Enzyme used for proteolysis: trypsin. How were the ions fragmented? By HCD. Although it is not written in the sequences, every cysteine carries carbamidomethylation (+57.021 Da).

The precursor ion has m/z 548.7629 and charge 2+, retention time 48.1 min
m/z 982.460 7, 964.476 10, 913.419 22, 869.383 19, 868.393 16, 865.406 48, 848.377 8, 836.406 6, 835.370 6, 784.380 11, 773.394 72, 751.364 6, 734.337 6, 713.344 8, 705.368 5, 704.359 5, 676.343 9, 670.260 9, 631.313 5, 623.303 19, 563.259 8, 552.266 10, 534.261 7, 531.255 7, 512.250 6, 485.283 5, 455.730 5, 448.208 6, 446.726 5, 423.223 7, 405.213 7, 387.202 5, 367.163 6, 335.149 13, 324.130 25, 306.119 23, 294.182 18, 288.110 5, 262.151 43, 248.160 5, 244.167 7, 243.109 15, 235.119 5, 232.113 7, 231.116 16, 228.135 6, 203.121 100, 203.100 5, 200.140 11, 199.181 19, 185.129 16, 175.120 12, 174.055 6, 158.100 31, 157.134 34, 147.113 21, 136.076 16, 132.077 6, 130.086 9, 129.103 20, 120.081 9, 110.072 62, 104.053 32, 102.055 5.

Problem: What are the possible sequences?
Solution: GEHPLWDSR (very likely)

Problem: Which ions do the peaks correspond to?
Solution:
175.120: y1
262.151: y2
563.259: y4
676.343: y5
773.394: y6
387.202: y6^2
455.730: y7^2
324.130: b3
835.370: b7
446.726: y7-H2O^2
306.119: b3-H2O
512.250: internal PLWD
102.055: imm. E
110.072: imm. H

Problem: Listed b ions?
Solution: b3 and b7.